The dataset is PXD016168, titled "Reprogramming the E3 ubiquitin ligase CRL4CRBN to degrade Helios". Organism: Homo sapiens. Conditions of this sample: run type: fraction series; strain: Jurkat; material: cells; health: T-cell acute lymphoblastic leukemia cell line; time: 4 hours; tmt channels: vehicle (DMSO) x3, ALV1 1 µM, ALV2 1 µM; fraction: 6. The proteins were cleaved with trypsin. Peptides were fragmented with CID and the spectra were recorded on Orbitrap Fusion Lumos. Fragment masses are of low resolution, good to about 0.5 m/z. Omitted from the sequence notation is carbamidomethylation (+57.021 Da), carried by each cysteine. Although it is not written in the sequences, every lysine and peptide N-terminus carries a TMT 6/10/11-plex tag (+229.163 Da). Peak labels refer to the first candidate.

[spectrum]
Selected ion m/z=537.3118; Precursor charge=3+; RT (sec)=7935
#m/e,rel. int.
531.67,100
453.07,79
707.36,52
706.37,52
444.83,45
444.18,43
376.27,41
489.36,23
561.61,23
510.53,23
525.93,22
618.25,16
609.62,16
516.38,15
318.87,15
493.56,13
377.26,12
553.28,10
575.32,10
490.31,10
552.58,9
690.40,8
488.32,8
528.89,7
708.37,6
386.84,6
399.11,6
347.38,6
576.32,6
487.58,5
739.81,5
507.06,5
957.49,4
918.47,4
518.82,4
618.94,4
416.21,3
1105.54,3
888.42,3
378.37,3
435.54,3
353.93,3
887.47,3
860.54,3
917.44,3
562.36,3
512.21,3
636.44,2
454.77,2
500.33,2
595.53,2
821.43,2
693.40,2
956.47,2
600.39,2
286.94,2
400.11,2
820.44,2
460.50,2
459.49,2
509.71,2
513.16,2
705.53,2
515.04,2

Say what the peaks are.
376.27: y1 | 489.36: y2 | 636.44: y3 | 318.87: y3++ | 693.40: y4 | 453.07: y6++ | 575.32: b3 | 706.37: b4 | 917.44: b6 | 561.61: b8++ | 956.47: b7-H2O | 552.58: b8-H2O++ | 618.25: b9++ or y3-H2O | 531.67: p-H2O+++ | 377.26: y1 M+1 | 490.31: y2 M+1

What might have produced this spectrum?
VFVMPNGM(ox)LK, probability 99%